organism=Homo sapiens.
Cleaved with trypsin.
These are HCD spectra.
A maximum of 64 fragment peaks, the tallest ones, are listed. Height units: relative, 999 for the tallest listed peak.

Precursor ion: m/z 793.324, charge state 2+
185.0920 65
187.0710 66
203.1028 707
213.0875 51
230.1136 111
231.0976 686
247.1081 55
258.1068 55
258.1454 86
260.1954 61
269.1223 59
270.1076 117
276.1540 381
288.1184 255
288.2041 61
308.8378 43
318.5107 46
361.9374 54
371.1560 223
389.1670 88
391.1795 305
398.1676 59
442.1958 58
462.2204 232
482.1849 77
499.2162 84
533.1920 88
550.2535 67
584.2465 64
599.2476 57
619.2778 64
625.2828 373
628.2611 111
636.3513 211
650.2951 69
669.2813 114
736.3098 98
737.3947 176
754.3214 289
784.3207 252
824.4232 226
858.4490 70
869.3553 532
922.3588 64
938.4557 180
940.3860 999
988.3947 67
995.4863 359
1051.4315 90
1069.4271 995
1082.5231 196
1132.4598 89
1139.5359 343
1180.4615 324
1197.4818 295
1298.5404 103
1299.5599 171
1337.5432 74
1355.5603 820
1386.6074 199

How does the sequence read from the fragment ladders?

The precursor's neutral mass is 1584.633 Da, given m/z 793.324 and charge 2+.

y series, reading in from the C-terminus, initial value water plus a proton (19.018):
y2 276.1540: +257.1362 = a mass that would fit A + W, or E + K, or R + T
y3 391.1795: +115.0255 = D
y4 462.2204: +71.0409 = A
y5 625.2828: +163.0624 = Y
y6 754.3214: +129.0386 = tentatively E
y7 869.3553: +115.0339 = D
y8 940.3860: +71.0307 = A
y9 1069.4271: +129.0411 = E
y10 1197.4818: +128.0547 = Q
y11 1298.5404: +101.0586 = T
y12 1355.5603: +57.0199 = G
From the final y ion to the whole peptide (MH+): 230.08 = a mass that would fit E + T

b series | from N-terminus | start H+ (1.007):
b2 231.0976: +230.0903 = a mass that would fit E + T, or M + V
b3 288.1184: +57.0208 = G
b4 389.1670: +101.0486 = T

Partial sequence: [230.0903 Da]GTQEAD[129.0386 Da]YAD[257.1362 Da].

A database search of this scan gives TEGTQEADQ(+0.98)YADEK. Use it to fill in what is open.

Gap 230.0903 -> TE (230.090)
Gap 129.0386 -> Q(+0.98) (129.043)
Gap 257.1362 -> EK (257.138)
The peptide's calculated mass is 1584.643 Da.

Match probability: 0.99
Fragment annotation: 276.1540 (y2), 391.1795 (y3), 462.2204 (y4), 625.2828 (y5), 754.3214 (y6), 869.3553 (y7), 940.3860 (y8), 1069.4271 (y9), 1197.4818 (y10), 599.2476 (y10 2+), 1298.5404 (y11), 1355.5603 (y12), 231.0976 (b2), 288.1184 (b3), 389.1670 (b4), 258.1454 (y2-H2O), 736.3098 (y6-H2O), 1051.4315 (y9-H2O), 1180.4615 (y10-NH3), 1337.5432 (y12-H2O), 669.2813 (y12-H2O 2+), 213.0875 (b2-H2O), 270.1076 (b3-H2O), 371.1560 (b4-H2O), 499.2162 (b5-H2O), 628.2611 (b6-H2O), 203.1028 (a2), 784.3207 (p-H2O 2+), 187.0710 (int EG), 230.1136 (int TQ), 258.1068 (int QE)